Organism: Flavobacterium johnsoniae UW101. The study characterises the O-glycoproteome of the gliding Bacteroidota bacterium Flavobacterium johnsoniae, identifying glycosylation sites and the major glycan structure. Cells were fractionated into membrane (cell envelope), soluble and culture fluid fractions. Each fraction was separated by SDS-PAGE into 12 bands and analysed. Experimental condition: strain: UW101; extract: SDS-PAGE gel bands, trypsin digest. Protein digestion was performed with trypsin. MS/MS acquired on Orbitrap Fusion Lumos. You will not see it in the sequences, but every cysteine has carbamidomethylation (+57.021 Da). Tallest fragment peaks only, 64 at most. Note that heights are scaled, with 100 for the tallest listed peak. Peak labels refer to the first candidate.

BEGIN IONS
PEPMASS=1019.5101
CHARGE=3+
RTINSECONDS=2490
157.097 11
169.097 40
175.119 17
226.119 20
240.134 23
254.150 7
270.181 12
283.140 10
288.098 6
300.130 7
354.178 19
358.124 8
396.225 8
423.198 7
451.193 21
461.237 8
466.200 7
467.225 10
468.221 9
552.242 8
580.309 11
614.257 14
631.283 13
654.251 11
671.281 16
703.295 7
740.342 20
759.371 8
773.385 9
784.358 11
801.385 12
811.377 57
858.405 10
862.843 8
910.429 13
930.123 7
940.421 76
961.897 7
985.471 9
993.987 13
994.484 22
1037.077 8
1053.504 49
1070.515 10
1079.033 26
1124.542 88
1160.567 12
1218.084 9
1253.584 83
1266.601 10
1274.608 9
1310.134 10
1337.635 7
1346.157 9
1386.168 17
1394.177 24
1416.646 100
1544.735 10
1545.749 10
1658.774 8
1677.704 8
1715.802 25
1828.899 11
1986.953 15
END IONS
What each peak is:
175.119	y1 +R
467.225	y3 +YE
580.309	y4 +L
740.342	y5 +C
811.377	y6 +A
940.421	y7 +E
1053.504	y8 +I
1124.542	y9 +A
1253.584	y10 +E
1416.646	y11 +Y
1544.735	y12 +K
1658.774	y13 +N
1715.802	y14 +G
858.405	y14++
1828.899	y15 +L
1986.953	y17 +GT
993.987	y17++
1079.033	y19++ +GI
1160.567	y20++ +Y
1274.608	y22++ +NN
1310.134	y23++ +A
1394.177	y25++ +PA
157.097	b2 +VG
270.181	b3 +I
985.471	y17-NH3++
1070.515	y19-NH3++
169.097	internal-PA
240.134	internal-PAA
300.130	internal-ANN
354.178	internal-PAAN
468.221	internal-PAANN
631.283	internal-PAANNY
994.484	y17++ M+1
1545.749	y12 M+1
Putative IDs:
* VGIPAANNYGIGTLGNKYEAIEACLYER | 99%
Mods: only the fixed ones; Formula: C135H210N36O43S; Calculated monoisotopic mass: 3055.5073 Da; Precursor mass error: +0.4 ppm; Matched intensity: 74%; Cleavages seen: 21 of 27; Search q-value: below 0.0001; Protein: RagB/SusD domain protein (Fjoh_4094, A5FCG9); Residues: 488-515